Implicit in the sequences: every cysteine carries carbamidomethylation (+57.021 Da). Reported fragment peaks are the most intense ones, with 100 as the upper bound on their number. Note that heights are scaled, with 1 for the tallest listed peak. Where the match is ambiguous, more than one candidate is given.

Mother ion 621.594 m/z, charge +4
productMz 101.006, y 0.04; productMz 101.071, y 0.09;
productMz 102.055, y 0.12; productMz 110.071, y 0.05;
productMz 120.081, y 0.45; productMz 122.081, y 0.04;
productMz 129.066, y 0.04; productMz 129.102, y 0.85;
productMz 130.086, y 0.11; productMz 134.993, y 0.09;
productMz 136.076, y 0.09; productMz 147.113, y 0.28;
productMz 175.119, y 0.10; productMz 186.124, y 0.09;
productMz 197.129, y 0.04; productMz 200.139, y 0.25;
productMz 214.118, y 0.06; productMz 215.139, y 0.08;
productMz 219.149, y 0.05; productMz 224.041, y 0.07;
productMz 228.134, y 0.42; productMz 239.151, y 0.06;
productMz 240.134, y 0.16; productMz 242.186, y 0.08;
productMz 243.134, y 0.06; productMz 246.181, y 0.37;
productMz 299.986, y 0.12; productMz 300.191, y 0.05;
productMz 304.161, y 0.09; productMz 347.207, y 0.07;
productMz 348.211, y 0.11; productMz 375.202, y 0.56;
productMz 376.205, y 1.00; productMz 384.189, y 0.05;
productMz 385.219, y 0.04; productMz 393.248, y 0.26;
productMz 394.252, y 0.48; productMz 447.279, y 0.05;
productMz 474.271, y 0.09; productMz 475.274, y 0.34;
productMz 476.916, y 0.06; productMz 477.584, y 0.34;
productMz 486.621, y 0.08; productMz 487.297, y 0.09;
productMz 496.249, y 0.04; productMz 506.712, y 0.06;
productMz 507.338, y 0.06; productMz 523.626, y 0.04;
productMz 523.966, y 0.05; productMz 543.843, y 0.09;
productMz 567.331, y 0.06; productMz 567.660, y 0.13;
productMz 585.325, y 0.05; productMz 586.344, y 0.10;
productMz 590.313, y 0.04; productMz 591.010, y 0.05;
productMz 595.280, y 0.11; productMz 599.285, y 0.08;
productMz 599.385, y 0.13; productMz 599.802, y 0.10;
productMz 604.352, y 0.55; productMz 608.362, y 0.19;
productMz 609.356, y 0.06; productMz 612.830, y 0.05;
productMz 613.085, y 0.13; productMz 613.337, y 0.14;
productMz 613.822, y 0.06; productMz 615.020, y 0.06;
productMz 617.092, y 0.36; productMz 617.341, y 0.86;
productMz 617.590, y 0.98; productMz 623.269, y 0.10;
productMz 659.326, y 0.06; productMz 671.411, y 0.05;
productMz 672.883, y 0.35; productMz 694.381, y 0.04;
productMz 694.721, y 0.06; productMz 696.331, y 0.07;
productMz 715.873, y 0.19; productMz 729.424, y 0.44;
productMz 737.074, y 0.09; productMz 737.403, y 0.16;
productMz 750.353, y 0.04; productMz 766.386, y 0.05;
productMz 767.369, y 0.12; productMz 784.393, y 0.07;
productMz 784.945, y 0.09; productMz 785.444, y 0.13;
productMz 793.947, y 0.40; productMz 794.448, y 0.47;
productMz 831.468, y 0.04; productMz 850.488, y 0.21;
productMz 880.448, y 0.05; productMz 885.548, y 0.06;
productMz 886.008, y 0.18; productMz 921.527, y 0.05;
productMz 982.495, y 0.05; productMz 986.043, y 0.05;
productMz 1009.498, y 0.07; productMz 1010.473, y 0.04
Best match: QKQQEAALELEELKKKREER (0.99)
PTMs: none; Molecular formula: C105H183N33O36; Theoretical neutral mass: 2482.3503 Da; Protein match: Caldesmon (CALD1, Q05682); Protein positions: 556-575; Measured neutral mass: 2482.347 Da
Annotated peaks: 617.590 = precursor-NH3++++ isotope; 617.341 = precursor-NH3++++; 794.448 = y12++ isotope; 120.081 = b2-H2O++; 729.424 = y11++; 793.947 = y12++; 617.092 = precursor-H2O++++; 672.883 = y10++; 850.488 = y13++; 608.362 = y9++; 886.008 = y14++; 240.134 = b2-NH3+; 785.444 = y12-H2O++ isotope; 767.369 = b7-NH3+; 102.055 = imm E; 175.119 = y1+; 101.071 = a1+; 304.161 = y2+; 784.945 = y12-H2O++; 487.297 = y7++; 543.843 = y8++; 486.621 = y11+++; 784.393 = b7+; 696.331 = b6-NH3+; 1009.498 = b9-NH3+; 567.331 = y13+++; 239.151 = b2-H2O+; 921.527 = y15++; 766.386 = b7-H2O+; 384.189 = b7-NH3++; 986.043 = y16++; 880.448 = b8-NH3+; 591.010 = y14+++; 385.219 = b3+; 496.249 = b4-NH3+

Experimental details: Organism of origin: Homo sapiens. For digestion, trypsin was used. Ion dissociation was performed by HCD.